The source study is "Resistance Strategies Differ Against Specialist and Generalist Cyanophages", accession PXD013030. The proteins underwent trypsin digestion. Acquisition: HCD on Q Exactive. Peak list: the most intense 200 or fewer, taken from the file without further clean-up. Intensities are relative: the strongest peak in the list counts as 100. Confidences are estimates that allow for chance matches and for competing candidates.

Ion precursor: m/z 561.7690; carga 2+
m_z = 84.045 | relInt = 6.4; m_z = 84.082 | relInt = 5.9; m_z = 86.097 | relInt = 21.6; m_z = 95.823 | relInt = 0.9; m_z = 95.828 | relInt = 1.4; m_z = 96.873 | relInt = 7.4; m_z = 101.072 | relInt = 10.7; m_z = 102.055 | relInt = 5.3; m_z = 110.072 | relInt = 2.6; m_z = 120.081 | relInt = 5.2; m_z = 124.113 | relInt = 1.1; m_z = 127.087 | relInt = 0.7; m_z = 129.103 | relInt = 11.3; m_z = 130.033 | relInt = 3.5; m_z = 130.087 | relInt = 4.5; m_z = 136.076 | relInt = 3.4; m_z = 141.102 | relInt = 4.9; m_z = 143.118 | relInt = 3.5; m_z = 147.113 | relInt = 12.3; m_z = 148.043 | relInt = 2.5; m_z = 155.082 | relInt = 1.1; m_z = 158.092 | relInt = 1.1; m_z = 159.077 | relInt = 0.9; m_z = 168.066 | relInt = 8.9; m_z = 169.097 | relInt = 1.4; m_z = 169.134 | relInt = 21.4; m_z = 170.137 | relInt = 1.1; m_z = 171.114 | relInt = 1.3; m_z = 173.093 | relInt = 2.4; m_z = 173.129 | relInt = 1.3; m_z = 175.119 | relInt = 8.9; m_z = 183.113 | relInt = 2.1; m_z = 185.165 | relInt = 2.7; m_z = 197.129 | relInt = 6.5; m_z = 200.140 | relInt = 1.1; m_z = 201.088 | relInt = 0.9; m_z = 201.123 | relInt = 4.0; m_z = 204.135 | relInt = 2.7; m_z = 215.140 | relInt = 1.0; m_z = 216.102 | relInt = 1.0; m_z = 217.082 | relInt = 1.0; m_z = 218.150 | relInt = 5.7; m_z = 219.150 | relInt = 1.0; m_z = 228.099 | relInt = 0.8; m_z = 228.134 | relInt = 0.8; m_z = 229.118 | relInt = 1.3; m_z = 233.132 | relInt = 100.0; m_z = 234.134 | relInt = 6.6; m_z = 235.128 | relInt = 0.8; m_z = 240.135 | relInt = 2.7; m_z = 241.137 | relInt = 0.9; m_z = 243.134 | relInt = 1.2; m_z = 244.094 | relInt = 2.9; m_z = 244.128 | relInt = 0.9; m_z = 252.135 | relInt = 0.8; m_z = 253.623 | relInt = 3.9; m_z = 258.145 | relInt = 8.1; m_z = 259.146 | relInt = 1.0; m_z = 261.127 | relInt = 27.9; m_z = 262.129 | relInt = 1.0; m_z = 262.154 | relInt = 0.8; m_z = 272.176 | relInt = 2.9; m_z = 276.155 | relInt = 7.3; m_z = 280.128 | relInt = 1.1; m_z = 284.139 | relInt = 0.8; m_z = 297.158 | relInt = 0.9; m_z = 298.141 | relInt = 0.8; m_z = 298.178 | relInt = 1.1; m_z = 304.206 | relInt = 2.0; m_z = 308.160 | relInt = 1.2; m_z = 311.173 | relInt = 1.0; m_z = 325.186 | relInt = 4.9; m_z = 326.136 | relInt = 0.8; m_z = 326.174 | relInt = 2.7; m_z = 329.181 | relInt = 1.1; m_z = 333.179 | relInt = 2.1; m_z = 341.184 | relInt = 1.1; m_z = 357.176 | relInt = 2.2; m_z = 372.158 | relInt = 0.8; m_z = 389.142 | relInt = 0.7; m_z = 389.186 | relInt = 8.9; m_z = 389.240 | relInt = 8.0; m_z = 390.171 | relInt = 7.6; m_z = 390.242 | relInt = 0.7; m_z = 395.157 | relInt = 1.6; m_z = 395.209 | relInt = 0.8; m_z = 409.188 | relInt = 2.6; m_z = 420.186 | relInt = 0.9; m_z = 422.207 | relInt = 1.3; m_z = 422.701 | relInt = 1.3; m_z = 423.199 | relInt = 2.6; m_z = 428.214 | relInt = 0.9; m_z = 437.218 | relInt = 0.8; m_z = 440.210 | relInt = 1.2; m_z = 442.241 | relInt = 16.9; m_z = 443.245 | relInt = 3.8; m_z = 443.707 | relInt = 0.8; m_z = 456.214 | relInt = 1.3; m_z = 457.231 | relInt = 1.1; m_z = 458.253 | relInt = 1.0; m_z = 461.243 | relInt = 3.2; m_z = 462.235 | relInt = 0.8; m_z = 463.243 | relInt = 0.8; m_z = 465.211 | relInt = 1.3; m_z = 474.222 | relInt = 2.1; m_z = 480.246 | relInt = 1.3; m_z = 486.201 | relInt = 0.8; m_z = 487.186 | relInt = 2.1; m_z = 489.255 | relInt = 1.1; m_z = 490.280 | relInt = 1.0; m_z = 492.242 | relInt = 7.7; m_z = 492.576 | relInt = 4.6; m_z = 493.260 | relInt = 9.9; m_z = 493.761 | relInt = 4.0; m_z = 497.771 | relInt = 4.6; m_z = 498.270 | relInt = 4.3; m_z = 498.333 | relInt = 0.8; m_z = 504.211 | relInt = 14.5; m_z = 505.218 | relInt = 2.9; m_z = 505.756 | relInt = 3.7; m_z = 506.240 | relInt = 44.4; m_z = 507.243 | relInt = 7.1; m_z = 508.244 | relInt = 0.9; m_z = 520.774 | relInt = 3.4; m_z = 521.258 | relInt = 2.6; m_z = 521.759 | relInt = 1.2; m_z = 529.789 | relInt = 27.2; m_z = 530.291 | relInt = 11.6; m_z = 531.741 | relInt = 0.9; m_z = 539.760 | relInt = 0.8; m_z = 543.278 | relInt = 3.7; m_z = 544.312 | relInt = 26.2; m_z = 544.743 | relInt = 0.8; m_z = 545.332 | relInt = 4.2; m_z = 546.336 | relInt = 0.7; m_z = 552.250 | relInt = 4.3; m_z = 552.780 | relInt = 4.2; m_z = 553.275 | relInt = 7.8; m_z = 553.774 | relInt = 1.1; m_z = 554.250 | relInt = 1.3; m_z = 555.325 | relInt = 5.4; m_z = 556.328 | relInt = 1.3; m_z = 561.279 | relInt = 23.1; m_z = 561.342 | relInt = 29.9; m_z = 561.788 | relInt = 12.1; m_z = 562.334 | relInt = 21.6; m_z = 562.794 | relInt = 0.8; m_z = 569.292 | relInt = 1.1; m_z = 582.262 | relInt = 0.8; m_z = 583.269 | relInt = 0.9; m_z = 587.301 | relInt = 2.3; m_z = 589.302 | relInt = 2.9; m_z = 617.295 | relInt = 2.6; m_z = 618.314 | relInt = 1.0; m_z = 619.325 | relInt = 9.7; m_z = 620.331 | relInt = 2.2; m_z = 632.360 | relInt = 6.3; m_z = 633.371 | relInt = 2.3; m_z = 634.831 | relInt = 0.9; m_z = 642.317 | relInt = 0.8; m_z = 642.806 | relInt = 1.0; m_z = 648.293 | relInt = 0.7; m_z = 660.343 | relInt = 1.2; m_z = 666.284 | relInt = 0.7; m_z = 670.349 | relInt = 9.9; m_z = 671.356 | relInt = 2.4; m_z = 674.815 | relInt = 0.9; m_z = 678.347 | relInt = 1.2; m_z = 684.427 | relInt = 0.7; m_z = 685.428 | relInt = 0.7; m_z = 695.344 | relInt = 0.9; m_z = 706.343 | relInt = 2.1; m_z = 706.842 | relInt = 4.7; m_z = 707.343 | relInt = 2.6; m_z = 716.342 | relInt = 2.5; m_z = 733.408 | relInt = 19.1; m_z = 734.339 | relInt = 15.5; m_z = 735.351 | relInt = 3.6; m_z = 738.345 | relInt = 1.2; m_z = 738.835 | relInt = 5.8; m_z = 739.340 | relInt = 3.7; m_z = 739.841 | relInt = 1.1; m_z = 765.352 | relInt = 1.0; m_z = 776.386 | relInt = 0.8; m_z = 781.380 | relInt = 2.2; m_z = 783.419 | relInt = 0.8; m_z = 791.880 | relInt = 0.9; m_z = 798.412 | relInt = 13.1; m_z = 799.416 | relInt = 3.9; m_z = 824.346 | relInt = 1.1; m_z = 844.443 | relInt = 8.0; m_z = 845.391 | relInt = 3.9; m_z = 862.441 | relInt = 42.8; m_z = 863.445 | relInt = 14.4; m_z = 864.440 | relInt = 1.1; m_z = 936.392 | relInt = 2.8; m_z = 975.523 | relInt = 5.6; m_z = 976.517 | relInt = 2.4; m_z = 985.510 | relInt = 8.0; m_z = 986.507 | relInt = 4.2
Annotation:
mz,ion
233.132,a2
506.240,y4
261.127,b2
86.097,L/I immonium
442.241,y4-CH4SO
504.211,b4
798.412,y7-CH4SO
101.072,Q immonium
670.349,y6-CH4SO
619.325,y5
389.186,b3
175.119,y1
507.243,y4 13C
234.134,a2 13C
197.129,b2-CH4SO
84.045,Q-NH3 immonium
555.325,y5-CH4SO
325.186,b3-CH4SO
799.416,y7-CH4SO 13C
845.391,y7-NH3
253.623,y4++
443.245,y4-CH4SO 13C
505.218,b4 13C
589.302,a5
326.174,DIP internal
423.199,y7-NH3++
409.188,y3
617.295,b5
716.342,y6-H2O
671.356,y6-CH4SO 13C
357.176,LQD internal
620.331,y5 13C
487.186,b4-NH3
556.328,y5-CH4SO 13C
422.701,y7-H2O++
158.092,y1-NH3
298.178,IPS internal
262.129,b2 13C
508.244,y4 13C2
486.201,b4-H2O
372.158,b3-NH3
Best match: M[+15.9949]LQDIPSM[+15.9949]R (almost certain)
Molecular formula: C45H79N13O16S2
Theoretical neutral mass: 1121.5209 Da
Error: +2.3 ppm
Measured neutral mass: 1121.523 Da
Residues whose order the peaks leave open: M1-L2, S7-M8
Looks chimeric with: M[+15.9949]IETSGVIEK/2 at m/z 561.79, with y1 147.113, y2 276.155, y3 389.240, b3 390.171, y5 545.332, y6 632.360, y7 733.408, b7 734.339